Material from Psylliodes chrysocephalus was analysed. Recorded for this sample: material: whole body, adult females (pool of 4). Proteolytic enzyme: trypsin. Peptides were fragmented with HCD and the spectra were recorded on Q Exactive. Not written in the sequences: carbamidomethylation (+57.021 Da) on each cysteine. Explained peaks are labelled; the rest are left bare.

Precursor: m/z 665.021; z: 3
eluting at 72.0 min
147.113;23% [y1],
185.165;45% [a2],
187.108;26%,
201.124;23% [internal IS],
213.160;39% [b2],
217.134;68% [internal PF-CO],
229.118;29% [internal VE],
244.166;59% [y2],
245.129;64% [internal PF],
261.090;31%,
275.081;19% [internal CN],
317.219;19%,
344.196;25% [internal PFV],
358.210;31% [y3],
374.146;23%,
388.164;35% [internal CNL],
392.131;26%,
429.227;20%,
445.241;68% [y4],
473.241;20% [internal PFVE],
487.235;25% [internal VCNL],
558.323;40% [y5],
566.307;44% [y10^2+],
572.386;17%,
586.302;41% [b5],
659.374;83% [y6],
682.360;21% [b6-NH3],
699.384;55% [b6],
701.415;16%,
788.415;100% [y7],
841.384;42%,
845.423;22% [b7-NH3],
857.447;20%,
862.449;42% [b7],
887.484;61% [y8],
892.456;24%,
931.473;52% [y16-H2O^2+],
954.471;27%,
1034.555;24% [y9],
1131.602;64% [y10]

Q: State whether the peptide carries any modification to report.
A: No, none to report.

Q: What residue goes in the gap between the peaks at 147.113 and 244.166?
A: Difference 97.053, in line with proline (P) (residue mass 97.053).

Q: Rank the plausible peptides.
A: IVVCNLYPFVETISNPK, 0.99

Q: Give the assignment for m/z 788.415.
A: The ion y7 gives the peak at m/z 788.415; it corresponds to the last 7 residues (ETISNPK), charge 1+.

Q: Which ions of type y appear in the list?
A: y1, y2, y3, y4, y5, y6, y7, y8, y9 and y10.